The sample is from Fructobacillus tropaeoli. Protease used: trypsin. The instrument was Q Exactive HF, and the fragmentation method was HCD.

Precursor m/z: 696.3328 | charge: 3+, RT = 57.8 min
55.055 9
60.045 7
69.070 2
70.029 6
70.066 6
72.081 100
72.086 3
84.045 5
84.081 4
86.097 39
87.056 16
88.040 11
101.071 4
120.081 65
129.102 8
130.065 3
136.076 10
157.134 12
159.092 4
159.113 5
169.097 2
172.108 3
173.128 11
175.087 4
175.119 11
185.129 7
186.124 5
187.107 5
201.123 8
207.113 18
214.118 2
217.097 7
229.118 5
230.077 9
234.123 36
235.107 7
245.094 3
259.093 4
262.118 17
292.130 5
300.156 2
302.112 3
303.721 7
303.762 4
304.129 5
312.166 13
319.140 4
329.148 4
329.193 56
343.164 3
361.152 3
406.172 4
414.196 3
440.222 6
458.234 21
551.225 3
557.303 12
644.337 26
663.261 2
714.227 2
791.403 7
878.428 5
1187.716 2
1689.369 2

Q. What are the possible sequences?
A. NFGSYQALDNVSFSVEPGR 0.99

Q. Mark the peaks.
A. 175.12 y1, 329.19 y3, 458.23 y4, 557.30 y5, 644.34 y6, 791.40 y7, 878.43 y8, 262.12 b2, 319.14 b3, 406.17 b4, 312.17 y3-NH3, 440.22 y4-H2O, 245.09 b2-NH3, 302.11 b3-NH3, 551.23 b5-H2O, 87.06 a1, 234.12 a2, 157.13 internal-AL-CO, 159.11 internal-VS-CO, 169.10 internal-VS-H2O, 185.13 internal-AL, 186.12 internal-NV-CO, 187.11 internal-VS, 201.12 internal-LD-CO, 207.11 internal-SF-CO, 214.12 internal-NV, 217.10 internal-SF-H2O, 229.12 internal-LD, 230.08 internal-DN, 235.11 internal-SF, 292.13 internal-YQ, 300.16 internal-ALD, 343.16 internal-LDN, 414.20 internal-ALDN, 60.05 imm(S), 70.07 imm(P), 72.08 imm(V), 84.05 imm(E-H2O), 86.10 imm(L/I), 88.04 imm(D), 101.07 imm(Q), 120.08 imm(F), 136.08 imm(Y)

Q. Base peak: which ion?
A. m/z 72.081 is labelled imm(V), which refers to the immonium ion of valine.

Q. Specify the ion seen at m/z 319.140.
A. m/z 319.140 represents b3, namely the first 3 residues (NFG), charge 1+.